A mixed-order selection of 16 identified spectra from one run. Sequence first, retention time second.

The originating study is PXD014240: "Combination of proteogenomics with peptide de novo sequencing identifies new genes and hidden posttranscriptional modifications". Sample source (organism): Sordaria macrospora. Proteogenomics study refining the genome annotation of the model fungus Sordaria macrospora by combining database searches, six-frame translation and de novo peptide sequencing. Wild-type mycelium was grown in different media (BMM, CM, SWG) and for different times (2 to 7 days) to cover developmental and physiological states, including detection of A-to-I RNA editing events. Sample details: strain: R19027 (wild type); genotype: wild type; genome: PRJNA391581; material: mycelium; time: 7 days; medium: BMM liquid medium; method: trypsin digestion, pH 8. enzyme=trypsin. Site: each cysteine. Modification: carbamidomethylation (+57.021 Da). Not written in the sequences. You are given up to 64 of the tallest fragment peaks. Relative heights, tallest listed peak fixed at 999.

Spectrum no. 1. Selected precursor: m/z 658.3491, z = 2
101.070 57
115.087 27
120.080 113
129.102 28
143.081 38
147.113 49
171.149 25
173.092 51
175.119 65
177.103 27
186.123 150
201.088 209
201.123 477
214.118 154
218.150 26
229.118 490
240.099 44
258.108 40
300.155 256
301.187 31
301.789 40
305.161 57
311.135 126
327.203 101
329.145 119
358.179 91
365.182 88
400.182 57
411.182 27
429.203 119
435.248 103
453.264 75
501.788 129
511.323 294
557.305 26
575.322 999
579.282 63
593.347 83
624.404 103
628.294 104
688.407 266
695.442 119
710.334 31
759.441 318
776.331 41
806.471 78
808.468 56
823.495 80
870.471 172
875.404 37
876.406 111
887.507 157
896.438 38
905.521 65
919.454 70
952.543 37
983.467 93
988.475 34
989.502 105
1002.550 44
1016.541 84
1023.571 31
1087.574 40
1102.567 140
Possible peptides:
1) DLAEQALPLM(ox)AK, probability 0.99
Assignments:
imm(Q) 101.070
y_1-18 129.102
y_1 147.113
int AE-28 173.092
int AE 201.088
a_2 201.123
y_2 218.150
b_2 229.118
int EQ-18 240.099
int EQ 258.108
b_3 300.155
y_3-64 301.187
int AEQ-18 311.135
int AEQ 329.145
int PLM(ox) 358.179
y_3 365.182
int AEQA 400.182
b_4-18 411.182
y_5-64 511.323
y_5 575.322
y_6-64 624.404
b_6 628.294
y_6 688.407
y_7-64 695.442
y_7 759.441
y_8-17 870.471
y_8 887.507
y_9-64 952.543
y_9 1016.541
y_10 1087.574
Retention time: 54.6 min

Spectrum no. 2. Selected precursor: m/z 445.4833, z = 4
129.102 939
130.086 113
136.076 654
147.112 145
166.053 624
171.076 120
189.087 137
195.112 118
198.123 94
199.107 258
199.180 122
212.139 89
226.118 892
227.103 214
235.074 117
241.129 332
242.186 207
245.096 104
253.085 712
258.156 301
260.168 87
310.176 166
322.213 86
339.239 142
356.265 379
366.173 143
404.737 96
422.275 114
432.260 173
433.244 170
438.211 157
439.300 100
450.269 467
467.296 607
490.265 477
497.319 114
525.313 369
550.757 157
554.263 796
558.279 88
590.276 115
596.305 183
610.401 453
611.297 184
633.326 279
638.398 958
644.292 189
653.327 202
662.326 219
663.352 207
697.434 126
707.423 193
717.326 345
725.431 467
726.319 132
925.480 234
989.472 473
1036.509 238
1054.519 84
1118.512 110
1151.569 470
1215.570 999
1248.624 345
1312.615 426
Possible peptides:
1) KLPQPPEGSKYPM(ox)YK, probability 0.99
Assignments:
y_1-18 129.102
y_1-17 130.086
imm(Y) 136.076
y_1 147.112
b_2 242.186
y_2 310.176
b_3-17 322.213
b_3 339.239
y_11^3 438.211
a_4 439.300
b_4-17 450.269
b_4 467.296
y_4-64 490.265
y_9-18^2 550.757
y_4 554.263
int PPEGSK 596.305
y_5-64 653.327
y_5 717.326
y_8-64 925.480
y_8 989.472
y_9-64 1054.519
y_9 1118.512
y_10-64 1151.569
y_10 1215.570
y_11-64 1248.624
y_11 1312.615
Retention time: 22.6 min

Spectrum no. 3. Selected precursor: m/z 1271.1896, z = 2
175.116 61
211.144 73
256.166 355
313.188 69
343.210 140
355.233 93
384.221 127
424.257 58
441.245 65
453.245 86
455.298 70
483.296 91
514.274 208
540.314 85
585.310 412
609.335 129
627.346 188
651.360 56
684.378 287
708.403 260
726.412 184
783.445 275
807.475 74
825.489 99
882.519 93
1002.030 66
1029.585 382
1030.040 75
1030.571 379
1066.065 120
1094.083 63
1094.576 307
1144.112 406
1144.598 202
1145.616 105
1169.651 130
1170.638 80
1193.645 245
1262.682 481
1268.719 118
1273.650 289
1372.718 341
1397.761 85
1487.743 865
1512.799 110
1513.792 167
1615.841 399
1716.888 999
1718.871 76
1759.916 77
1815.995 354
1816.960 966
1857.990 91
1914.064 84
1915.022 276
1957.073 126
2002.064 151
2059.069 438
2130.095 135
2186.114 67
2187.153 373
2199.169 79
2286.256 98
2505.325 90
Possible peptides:
1) GVVVGAGSVVTKDVEDFVVVAGNPAR, probability 0.99
Assignments:
y_1 175.116
b_3 256.166
y_3 343.210
b_4 355.233
a_6 455.298
b_6 483.296
y_5 514.274
b_7 540.314
y_6 585.310
b_8-18 609.335
b_8 627.346
y_7 684.378
b_9-18 708.403
b_9 726.412
y_8 783.445
b_10-18 807.475
b_10 825.489
y_9 882.519
y_10 1029.585
y_20^2 1030.040
y_22^2 1094.083
y_11 1144.598
b_13 1169.651
parent-17^2 1262.682
b_14 1268.719
y_12 1273.650
y_13 1372.718
b_15 1397.761
y_14 1487.743
b_16 1512.799
b_16 isotope 1513.792
y_15 1615.841
y_16 1716.888
b_19 1857.990
y_18 1915.022
b_20 1957.073
y_19 2002.064
y_20 2059.069
y_21 2130.095
y_22 2187.153
b_23 2199.169
Retention time: 78.1 min

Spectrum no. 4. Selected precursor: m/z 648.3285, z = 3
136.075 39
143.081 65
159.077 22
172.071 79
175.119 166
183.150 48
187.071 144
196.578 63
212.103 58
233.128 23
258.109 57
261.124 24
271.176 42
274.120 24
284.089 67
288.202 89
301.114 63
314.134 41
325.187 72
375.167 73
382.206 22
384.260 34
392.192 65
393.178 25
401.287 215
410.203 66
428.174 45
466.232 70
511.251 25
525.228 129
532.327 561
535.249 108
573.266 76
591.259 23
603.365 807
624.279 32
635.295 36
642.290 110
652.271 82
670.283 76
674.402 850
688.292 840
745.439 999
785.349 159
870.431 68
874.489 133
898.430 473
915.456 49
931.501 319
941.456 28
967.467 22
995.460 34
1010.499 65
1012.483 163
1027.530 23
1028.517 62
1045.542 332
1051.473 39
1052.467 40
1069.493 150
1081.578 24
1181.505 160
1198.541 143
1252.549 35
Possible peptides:
1) YPNPTDPLNGEAAAMLLR, probability 0.90
2) PYNPTDPLNGEAAAMLLR, probability 0.10
Assignments under the best match:
imm(Y) 136.075
int AA 143.081
int GE-28 159.077
int NG 172.071
y_1 175.119
int GE 187.071
int PN 212.103
a_2 233.128
int GEA 258.109
b_2 261.124
y_2-17 271.176
int AAM 274.120
y_2 288.202
int NGE 301.114
int PTD 314.134
int PLN 325.187
b_3 375.167
int PLNG 382.206
y_3-17 384.260
y_3 401.287
int PNPT 410.203
int NPTD 428.174
int PLNGE 511.251
int PNPTD 525.228
y_4 532.327
b_5 573.266
y_5 603.365
b_6-18 670.283
y_6 674.402
b_6 688.292
y_7 745.439
b_7 785.349
a_8 870.431
y_8 874.489
b_8 898.430
y_9 931.501
b_9 1012.483
y_10-18 1027.530
y_10-17 1028.517
y_10 1045.542
b_10-17 1052.467
b_10 1069.493
b_11-17 1181.505
b_11 1198.541
b_12-17 1252.549
Retention time: 79.3 min

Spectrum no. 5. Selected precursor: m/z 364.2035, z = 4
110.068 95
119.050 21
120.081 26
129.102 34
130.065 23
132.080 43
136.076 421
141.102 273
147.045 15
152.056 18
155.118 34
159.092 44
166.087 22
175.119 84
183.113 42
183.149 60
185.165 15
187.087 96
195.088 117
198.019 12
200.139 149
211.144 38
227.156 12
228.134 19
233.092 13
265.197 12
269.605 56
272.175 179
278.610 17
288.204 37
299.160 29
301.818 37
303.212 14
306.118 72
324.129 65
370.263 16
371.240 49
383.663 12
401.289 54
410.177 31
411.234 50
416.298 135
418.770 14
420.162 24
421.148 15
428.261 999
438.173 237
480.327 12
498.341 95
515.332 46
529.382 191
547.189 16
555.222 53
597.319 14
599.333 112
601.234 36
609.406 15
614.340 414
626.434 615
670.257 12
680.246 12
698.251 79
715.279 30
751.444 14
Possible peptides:
1) HGENYNIPLLRK, probability 0.99
Assignments:
y_1-18 129.102
imm(Y) 136.076
b_2 195.088
y_3-17^2 200.139
y_4^2 265.197
y_2 303.212
b_3-18 306.118
b_3 324.129
y_6^2 370.263
a_4 410.177
y_3 416.298
y_7-17^2 418.770
b_4-18 420.162
b_4-17 421.148
b_4 438.173
int PLLR 480.327
y_4 529.382
b_5 601.234
y_5-17 609.406
y_5 626.434
b_6-17 698.251
b_6 715.279
Retention time: 31.2 min

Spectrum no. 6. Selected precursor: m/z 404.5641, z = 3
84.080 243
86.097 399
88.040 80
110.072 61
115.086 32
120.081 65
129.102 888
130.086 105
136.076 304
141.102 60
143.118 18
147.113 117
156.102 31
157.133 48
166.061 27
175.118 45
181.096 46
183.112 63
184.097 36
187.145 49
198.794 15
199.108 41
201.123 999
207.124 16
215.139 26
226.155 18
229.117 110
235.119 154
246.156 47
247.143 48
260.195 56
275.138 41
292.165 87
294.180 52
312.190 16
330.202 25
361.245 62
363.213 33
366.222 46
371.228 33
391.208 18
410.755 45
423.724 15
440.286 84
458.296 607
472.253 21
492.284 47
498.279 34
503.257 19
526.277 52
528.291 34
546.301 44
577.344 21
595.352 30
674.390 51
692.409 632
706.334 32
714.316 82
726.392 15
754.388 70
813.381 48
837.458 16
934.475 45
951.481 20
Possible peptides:
1) DLYKPHPTLK, probability 0.99
Assignments:
imm(K-17) 84.080
imm(L/I) 86.097
a_1 88.040
imm(H) 110.072
y_1-18 129.102
y_1-17 130.086
imm(Y) 136.076
y_1 147.113
int PT-18 181.096
int TL-28 187.145
int PT 199.108
a_2 201.123
int PH-28 207.124
int TL 215.139
int KP 226.155
b_2 229.117
int PH 235.119
y_2 260.195
int YK 292.165
int PTL-18 294.180
int PTL 312.190
y_3 361.245
int KPH 363.213
y_9^3 366.222
y_7^2 410.755
y_4-18 440.286
y_4 458.296
y_8^2 492.284
int YKPH 526.277
int PHPTL 546.301
y_5-18 577.344
y_5 595.352
y_6-18 674.390
y_6 692.409
a_6 726.392
b_6 754.388
b_8-18 934.475
Retention time: 16.0 min

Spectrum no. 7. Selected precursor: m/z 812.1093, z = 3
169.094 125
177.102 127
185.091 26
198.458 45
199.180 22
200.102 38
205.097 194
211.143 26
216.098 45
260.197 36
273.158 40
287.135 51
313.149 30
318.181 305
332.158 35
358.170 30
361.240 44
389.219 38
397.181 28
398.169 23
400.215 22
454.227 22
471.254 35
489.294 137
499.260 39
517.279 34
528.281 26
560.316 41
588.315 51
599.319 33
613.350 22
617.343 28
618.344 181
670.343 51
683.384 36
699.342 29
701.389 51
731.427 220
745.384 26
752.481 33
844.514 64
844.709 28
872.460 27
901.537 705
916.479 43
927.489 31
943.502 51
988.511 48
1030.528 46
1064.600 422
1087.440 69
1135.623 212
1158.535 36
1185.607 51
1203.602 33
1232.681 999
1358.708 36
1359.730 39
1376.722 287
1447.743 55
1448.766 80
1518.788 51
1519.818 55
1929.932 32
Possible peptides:
1) GFLAGAALSQAAGSPAYGLLEQTIK, probability 0.90
Assignments:
a_2 177.102
int SP 185.091
int QA 200.102
b_2 205.097
int SQ 216.098
y_2 260.197
int SQA 287.135
int AGSP 313.149
b_3 318.181
int PAY 332.158
int SQAA 358.170
y_3 361.240
b_4 389.219
int ALSQ 400.215
y_4 489.294
b_6-18 499.260
b_6 517.279
a_7 560.316
b_7 588.315
y_5 618.344
b_8-18 683.384
b_8 701.389
y_6 731.427
y_7 844.514
y_8 901.537
b_10 916.479
y_9 1064.600
y_10 1135.623
b_14-17 1185.607
y_11 1232.681
y_13-18 1358.708
y_13-17 1359.730
y_13 1376.722
y_15 1518.788
Retention time: 92.1 min

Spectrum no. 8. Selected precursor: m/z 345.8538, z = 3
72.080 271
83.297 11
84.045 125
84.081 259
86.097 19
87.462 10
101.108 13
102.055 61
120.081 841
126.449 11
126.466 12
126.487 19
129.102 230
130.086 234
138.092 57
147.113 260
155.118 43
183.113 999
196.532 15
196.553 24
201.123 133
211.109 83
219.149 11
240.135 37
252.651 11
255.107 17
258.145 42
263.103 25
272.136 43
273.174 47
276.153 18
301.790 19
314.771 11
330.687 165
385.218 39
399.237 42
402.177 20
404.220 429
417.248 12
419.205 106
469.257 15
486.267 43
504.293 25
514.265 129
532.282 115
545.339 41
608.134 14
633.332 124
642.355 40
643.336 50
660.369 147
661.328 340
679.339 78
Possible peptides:
1) EVFDRLEK, probability 0.99
Assignments:
imm(V) 72.080
imm(E-18) 84.045
imm(K-17) 84.081
imm(L/I) 86.097
imm(K) 101.108
a_1 102.055
imm(F) 120.081
y_1-18 129.102
y_1-17 130.086
y_1 147.113
a_2 201.123
b_2-18 211.109
y_2-18 258.145
int FD 263.103
int DR 272.136
y_4^2 273.174
y_2 276.153
y_5^2 330.687
int DRL 385.218
int RLE 399.237
y_6^2 404.220
int FDR 419.205
int DRLE 514.265
y_4 545.339
y_5-18 642.355
y_5-17 643.336
y_5 660.369
Retention time: 20.6 min

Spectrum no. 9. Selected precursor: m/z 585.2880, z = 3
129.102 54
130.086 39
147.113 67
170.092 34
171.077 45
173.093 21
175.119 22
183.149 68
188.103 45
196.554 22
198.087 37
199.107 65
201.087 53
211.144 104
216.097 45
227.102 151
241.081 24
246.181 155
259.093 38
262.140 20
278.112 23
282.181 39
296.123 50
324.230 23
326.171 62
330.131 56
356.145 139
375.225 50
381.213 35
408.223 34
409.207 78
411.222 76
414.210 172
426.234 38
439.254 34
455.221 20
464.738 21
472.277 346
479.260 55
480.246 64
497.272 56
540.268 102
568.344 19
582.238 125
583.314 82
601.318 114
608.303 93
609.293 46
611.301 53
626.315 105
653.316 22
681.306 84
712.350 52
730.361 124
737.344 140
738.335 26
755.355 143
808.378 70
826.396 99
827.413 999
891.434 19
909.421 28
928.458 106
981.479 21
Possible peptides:
1) QSPLAEEATPEEPEVK, probability 0.99
Assignments:
y_1-18 129.102
y_1-17 130.086
y_1 147.113
int AT 173.093
int PL-28 183.149
a_2 188.103
b_2-18 198.087
int TP 199.107
int AE 201.087
int PL 211.144
b_2 216.097
int PE 227.102
int EE-18 241.081
y_2 246.181
int EE 259.093
int PLA 282.181
b_3-17 296.123
int PEV 326.171
int AEE 330.131
int PEE 356.145
y_3 375.225
b_4-18 408.223
b_4-17 409.207
int PLAE 411.222
y_7^2 414.210
b_4 426.234
y_8^2 464.738
y_4 472.277
b_5-18 479.260
b_5-17 480.246
b_5 497.272
int PLAEE 540.268
int PEEPE 582.238
y_5-18 583.314
y_5 601.318
b_6-18 608.303
b_6-17 609.293
int PLAEEA 611.301
b_6 626.315
int PEEPEV 681.306
y_6-18 712.350
y_6 730.361
b_7-18 737.344
b_7-17 738.335
b_7 755.355
b_8-18 808.378
b_8 826.396
y_7 827.413
b_9-18 909.421
y_8 928.458
y_9-18 981.479
Retention time: 38.0 min

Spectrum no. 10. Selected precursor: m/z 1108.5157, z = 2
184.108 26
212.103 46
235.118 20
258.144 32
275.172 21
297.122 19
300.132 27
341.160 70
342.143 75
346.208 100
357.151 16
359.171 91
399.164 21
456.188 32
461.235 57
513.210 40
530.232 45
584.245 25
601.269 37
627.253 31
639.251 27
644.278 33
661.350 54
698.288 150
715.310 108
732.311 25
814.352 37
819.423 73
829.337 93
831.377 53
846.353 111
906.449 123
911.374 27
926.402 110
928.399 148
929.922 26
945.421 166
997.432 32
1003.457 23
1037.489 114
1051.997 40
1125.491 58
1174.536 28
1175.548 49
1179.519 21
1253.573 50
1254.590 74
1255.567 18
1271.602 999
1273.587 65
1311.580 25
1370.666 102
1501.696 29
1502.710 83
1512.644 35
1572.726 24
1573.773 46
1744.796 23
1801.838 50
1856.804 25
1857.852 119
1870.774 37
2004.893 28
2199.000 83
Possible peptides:
1) NPFGGGNAMVPHMSGTSLDAQK, probability 0.99
Assignments:
a_2 184.108
b_2 212.103
int PH 235.118
y_2-17 258.144
y_2 275.172
b_3-18 341.160
b_3-17 342.143
y_3 346.208
b_3 359.171
b_4-17 399.164
b_5-17 456.188
y_4 461.235
b_6-17 513.210
b_6 530.232
b_7-17 627.253
b_7 644.278
y_6 661.350
b_8-17 698.288
b_8 715.310
y_8 819.423
b_9-17 829.337
b_9 846.353
y_9 906.449
b_10-17 928.399
b_10 945.421
y_10 1037.489
y_11 1174.536
b_12 1179.519
y_12-18 1253.573
y_12-17 1254.590
y_12 1271.602
y_13 1370.666
y_14 1501.696
y_15 1572.726
y_19 1857.852
y_20 2004.893
Retention time: 47.9 min

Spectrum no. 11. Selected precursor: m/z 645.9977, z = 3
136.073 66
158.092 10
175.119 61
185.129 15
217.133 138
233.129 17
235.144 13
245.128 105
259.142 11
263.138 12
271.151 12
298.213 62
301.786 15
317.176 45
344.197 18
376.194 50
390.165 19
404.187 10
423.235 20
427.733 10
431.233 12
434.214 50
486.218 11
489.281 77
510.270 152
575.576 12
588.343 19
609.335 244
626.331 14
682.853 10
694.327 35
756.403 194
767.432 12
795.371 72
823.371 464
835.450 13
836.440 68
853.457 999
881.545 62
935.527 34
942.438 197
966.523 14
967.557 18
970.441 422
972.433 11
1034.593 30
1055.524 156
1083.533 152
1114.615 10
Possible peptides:
1) NRYPYEFLPFVSFTR, probability 0.99
Assignments:
imm(Y) 136.073
y_1-17 158.092
y_1 175.119
int PF-28 217.133
int PF 245.128
y_2-17 259.142
b_2 271.151
int PFV 344.197
int PYE 390.165
y_3 423.235
b_3 434.214
y_4 510.270
y_5 609.335
b_5 694.327
y_6 756.403
b_6 823.371
y_7-18 835.450
y_7 853.457
b_7 970.441
a_8 1055.524
b_8 1083.533
Retention time: 80.9 min

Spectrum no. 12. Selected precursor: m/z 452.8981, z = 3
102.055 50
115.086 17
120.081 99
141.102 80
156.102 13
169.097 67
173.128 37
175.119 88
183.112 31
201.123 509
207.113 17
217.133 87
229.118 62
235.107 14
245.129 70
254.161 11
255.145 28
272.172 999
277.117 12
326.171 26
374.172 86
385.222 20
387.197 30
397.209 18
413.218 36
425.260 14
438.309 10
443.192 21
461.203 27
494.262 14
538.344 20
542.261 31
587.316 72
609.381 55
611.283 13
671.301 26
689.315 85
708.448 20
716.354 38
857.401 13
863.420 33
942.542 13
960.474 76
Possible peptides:
1) DLPAPFESIDPR, probability 0.99
Assignments:
imm(E) 102.055
imm(F) 120.081
int PA-28 141.102
int PA 169.097
y_1 175.119
a_2 201.123
int PF-28 217.133
b_2 229.118
int PF 245.129
y_2-18 254.161
y_2-17 255.145
y_2 272.172
int FE 277.117
b_3 326.171
int PFE 374.172
y_3 387.197
b_4 397.209
int PAPF 413.218
int PFES 461.203
b_5 494.262
int PAPFE 542.261
y_5 587.316
int PFESID 689.315
y_6 716.354
b_8 857.401
y_7 863.420
y_8 960.474
Probably co-isolated: KILTPQALSFVALLHR (4+), giving y_3 425.260, y_4 538.344, y_5 609.381, y_6 708.448
Retention time: 71.8 min

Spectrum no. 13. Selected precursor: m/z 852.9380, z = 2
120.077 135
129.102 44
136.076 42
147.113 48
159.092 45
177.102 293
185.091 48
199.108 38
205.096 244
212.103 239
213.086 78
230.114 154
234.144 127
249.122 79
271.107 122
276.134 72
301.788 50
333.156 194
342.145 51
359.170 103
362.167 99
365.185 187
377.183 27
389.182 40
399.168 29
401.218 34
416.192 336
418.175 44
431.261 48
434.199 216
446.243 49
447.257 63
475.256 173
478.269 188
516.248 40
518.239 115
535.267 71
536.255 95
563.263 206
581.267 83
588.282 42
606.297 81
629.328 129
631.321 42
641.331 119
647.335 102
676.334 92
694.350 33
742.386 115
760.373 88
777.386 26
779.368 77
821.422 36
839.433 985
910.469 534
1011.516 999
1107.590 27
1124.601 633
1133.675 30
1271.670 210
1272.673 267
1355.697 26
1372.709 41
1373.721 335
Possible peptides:
1) GFQTFITAPTYLMSK, probability 0.99
Assignments:
y_1-18 129.102
imm(Y) 136.076
y_1 147.113
a_2 177.102
int PT 199.108
b_2 205.096
int QT-18 212.103
int QT 230.114
y_2 234.144
int TF 249.122
int FQ 276.134
b_3 333.156
int FQT-18 359.170
y_3 365.185
int FQT 377.183
b_4-18 416.192
b_4 434.199
int PTYL 475.256
y_4 478.269
b_5-18 563.263
b_5 581.267
int PTYLM 606.297
y_5 641.331
b_6 694.350
y_6 742.386
b_7-18 777.386
y_7-18 821.422
y_7 839.433
y_8 910.469
y_9 1011.516
y_10 1124.601
y_11 1271.670
y_11 isotope 1272.673
y_12-17 1355.697
y_12 1372.709
Retention time: 79.2 min

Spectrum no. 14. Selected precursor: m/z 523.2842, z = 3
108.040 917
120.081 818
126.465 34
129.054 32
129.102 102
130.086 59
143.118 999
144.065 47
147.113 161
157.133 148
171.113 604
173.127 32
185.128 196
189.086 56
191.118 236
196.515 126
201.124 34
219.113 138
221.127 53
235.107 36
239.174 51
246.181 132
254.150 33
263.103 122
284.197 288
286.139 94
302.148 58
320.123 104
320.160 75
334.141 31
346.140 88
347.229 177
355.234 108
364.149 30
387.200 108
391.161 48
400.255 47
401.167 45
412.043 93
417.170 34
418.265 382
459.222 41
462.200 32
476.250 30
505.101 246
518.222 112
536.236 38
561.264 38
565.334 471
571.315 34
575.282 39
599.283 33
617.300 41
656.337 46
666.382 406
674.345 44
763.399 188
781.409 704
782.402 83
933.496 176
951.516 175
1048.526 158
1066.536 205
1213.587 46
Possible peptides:
1) AVLAFDGLDTFATVK, probability 0.99
Assignments:
imm(F) 120.081
y_1-18 129.102
y_1-17 130.086
a_2 143.118
y_1 147.113
int LA-28 157.133
b_2 171.113
int LA 185.128
int AF-28 191.118
y_4-17^2 201.124
int AF 219.113
int FD-28 235.107
y_2 246.181
int FD 263.103
b_3 284.197
int DGL 286.139
int TFA-18 302.148
int FDG 320.123
int TFA 320.160
int AFD 334.141
int DTF-18 346.140
y_3 347.229
b_4 355.234
int DTF 364.149
int AFDG 391.161
y_4-18 400.255
int DGLD 401.167
y_4 418.265
y_5 565.334
b_7-18 656.337
y_6 666.382
b_7 674.345
y_7-18 763.399
y_7 781.409
y_9-18 933.496
y_9 951.516
y_10-18 1048.526
y_10 1066.536
Retention time: 81.1 min

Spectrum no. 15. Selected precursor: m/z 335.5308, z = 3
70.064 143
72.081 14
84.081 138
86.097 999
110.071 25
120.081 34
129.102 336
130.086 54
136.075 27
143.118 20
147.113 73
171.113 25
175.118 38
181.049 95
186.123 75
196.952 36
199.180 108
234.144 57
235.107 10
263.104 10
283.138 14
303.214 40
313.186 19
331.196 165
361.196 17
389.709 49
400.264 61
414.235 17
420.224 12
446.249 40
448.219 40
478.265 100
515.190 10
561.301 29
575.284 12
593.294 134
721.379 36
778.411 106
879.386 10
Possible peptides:
1) ILGKDFPSK, probability 0.99
Assignments:
imm(P) 70.064
imm(K-17) 84.081
imm(L/I) 86.097
imm(F) 120.081
y_1-18 129.102
y_1-17 130.086
int LG-28 143.118
y_1 147.113
int LG 171.113
int GK 186.123
a_2 199.180
y_2 234.144
int DF-28 235.107
int DF 263.104
y_3-18 313.186
y_3 331.196
y_6^2 361.196
y_7^2 389.709
int LGKD 414.235
y_8^2 446.249
int GKDF 448.219
y_4 478.265
y_5-18 575.284
y_5 593.294
y_6 721.379
y_7 778.411
Retention time: 19.8 min

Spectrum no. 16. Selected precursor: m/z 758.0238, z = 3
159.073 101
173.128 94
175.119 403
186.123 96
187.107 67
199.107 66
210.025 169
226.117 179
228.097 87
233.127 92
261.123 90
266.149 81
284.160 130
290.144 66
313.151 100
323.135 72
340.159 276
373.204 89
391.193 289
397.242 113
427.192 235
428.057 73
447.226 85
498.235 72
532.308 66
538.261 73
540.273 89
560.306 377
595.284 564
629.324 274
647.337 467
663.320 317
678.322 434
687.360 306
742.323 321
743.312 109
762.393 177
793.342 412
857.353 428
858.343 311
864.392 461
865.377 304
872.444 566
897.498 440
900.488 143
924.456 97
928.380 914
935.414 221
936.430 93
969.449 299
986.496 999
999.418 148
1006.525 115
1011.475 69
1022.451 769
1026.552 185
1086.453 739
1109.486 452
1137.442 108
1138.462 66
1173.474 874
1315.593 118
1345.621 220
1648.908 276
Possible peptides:
1) YPSVISPQNLSSAADM(ox)GFTDR, probability 0.99
Assignments:
y_1 175.119
int SV 187.107
int PQ 226.117
a_2 233.127
b_2 261.123
int PSV-18 266.149
int PSV 284.160
y_2 290.144
int SPQ 313.151
int PQN 340.159
y_3 391.193
int PSVI 397.242
int SPQN 427.192
b_4 447.226
y_4 538.261
int PQNLS 540.273
b_5 560.306
y_5 595.284
b_6-18 629.324
b_6 647.337
y_6-64 678.322
y_6 742.323
y_7-64 793.342
y_7 857.353
b_8 872.444
y_8 928.380
y_9-64 935.414
b_9 986.496
y_9 999.418
y_10-64 1022.451
y_10 1086.453
y_11-64 1109.486
y_11 1173.474
Retention time: 66.6 min